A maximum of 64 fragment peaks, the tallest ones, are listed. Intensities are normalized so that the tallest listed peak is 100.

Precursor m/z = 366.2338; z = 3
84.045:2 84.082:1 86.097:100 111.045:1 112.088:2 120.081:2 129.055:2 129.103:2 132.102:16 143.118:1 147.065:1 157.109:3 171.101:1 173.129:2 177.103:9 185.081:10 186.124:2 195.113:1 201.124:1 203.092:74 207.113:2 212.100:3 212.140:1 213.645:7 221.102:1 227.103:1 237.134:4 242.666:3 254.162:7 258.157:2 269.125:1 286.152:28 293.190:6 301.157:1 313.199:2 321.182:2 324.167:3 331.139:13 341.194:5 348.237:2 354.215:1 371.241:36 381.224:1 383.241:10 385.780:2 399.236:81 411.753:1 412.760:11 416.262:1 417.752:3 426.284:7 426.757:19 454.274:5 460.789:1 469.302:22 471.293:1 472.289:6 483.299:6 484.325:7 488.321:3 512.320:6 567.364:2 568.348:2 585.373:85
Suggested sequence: RELIPRSIL
Match probability: 99%
Alternative assignments: -
Monoisotopic mass: 1095.6764 Da
Mass error: +2.9 ppm
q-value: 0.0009
From protein: LIM domain-binding protein 1 (LDB1, Q86U70)
Position in protein: 205-213
Measured neutral mass: 1095.680 Da
Order taken from the database: R1-E2
Ions assigned:
84.045 2 imm. E-H2O
84.082 1 unassigned
86.097 100 imm. L/I
111.045 1 unassigned
112.088 2 imm. R-NH3
120.081 2 unassigned
129.055 2 unassigned
129.103 2 unassigned
132.102 16 y(1)
143.118 1 unassigned
147.065 1 unassigned
157.109 3 unassigned
171.101 1 unassigned
173.129 2 int SI-CO
177.103 9 unassigned
185.081 10 unassigned
186.124 2 unassigned
195.113 1 unassigned
201.124 1 int SI
203.092 74 unassigned
207.113 2 unassigned
212.100 3 unassigned
212.140 1 unassigned
213.645 7 unassigned
221.102 1 unassigned
227.103 1 unassigned
237.134 4 unassigned
242.666 3 unassigned
254.162 7 int PR
258.157 2 a(2)
269.125 1 b(2)-NH3
286.152 28 b(2)
293.190 6 y(5)^2
301.157 1 unassigned
313.199 2 unassigned
321.182 2 unassigned
324.167 3 unassigned
331.139 13 unassigned
341.194 5 int PRS
348.237 2 unassigned
354.215 1 unassigned
371.241 36 a(3)
381.224 1 b(3)-H2O
383.241 10 b(6)^2
385.780 2 unassigned
399.236 81 b(3)
411.753 1 unassigned
412.760 11 unassigned
416.262 1 unassigned
417.752 3 b(7)-H2O^2
426.284 7 unassigned
426.757 19 b(7)^2
454.274 5 unassigned
460.789 1 unassigned
469.302 22 unassigned
471.293 1 y(4)-NH3
472.289 6 unassigned
483.299 6 b(8)^2
484.325 7 a(4)
488.321 3 y(4)
512.320 6 b(4)
567.364 2 y(5)-H2O
568.348 2 y(5)-NH3
585.373 85 y(5)

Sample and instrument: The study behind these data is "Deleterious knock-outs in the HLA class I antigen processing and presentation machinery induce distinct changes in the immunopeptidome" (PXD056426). Organism(s): Homo sapiens. The sample: strain: HAP1; material: cultured cells; extract: HLA class I immunopeptides (W6/32 immunoprecipitation). Sample preparation did not include digestion with a protease. The instrument was Q Exactive HF, and the fragmentation method was HCD.